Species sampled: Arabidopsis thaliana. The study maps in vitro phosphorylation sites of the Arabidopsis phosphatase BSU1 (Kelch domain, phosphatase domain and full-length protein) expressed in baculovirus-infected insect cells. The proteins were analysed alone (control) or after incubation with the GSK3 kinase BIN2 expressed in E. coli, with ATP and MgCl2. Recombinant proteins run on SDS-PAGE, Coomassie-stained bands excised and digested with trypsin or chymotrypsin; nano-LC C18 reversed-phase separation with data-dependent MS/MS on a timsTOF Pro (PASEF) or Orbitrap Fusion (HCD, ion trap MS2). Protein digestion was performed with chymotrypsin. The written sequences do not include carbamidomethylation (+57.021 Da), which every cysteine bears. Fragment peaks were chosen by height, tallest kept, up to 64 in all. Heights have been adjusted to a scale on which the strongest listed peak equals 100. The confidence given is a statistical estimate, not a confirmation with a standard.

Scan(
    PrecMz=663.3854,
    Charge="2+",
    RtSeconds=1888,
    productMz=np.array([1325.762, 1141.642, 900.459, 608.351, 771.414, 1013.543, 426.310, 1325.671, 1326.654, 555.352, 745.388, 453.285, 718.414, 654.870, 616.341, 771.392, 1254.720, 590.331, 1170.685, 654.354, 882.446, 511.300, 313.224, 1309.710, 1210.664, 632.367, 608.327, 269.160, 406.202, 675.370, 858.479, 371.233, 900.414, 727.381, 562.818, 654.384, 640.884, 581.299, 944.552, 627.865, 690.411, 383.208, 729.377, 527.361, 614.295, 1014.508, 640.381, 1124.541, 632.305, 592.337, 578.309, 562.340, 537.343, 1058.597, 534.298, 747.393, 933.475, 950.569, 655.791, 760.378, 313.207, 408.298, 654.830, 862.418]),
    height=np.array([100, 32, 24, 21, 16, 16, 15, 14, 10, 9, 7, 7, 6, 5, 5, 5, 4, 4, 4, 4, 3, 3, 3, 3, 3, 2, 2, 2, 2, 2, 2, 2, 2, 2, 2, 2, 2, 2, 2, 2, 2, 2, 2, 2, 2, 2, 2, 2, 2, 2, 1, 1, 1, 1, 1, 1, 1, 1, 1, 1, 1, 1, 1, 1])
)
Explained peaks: y2 +IH 269.16; y3 +N 383.21; y4 +K 511.30; y5 +P 608.35; y6 +Y 771.41; y7 +E 900.46; y8 +I 1013.54; y9 +K 1141.64; y10 +L 1254.72; y10++ 627.87; b3 +ALK 313.22; b4 +I 426.31; b5 +E 555.35; b6 +Y 718.41; b10 1170.69; y7-H2O 882.45; y9-NH3++ 562.82; b4-H2O 408.30; b5-H2O 537.34; p-H2O++ 654.38; p-NH3++ 654.87; p 1325.76; internal-KIE 371.23; internal-PKNI 453.29
Ranking:
1) ALKIEYPKNIH 0.99
Mods: none; Elemental formula: C62H100N16O16; Precursor error: +4.5 ppm; Backbone bonds with an ion: 10 of 10; Measured neutral mass: 1324.756 Da; Cleavage: one end was not made by the enzyme